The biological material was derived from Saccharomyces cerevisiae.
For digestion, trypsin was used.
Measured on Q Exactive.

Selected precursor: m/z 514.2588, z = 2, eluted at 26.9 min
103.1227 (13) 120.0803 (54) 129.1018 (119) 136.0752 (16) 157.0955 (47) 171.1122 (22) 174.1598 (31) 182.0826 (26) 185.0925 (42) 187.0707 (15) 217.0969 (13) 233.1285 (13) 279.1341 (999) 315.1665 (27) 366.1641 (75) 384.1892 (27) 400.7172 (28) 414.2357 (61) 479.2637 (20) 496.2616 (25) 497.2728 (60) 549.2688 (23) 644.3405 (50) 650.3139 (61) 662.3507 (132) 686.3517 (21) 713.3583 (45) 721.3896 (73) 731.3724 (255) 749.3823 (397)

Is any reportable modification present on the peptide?
No, none.

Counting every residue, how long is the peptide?
Peptide length = 9 residues.

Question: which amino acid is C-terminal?
It is tyrosine (Y).

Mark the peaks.
120.0803 = Imm-F | 136.0752 = Imm-Y | 157.0955 = internal SP-CO | 182.0826 = y1+ | 185.0925 = internal SP | 187.0707 = internal GE | 279.1341 = y2+ | 315.1665 = b3+ | 366.1641 = y3+ | 414.2357 = b4+ | 497.2728 = b5-H2O+ | 644.3405 = b6-H2O+ | 662.3507 = b6+ | 713.3583 = y6+ | 721.3896 = a7+ | 731.3724 = b7-H2O+ | 749.3823 = b7+

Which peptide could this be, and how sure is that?
KGEVTFSPY, probability 0.99

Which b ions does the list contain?
b3, b4, b6 and b7.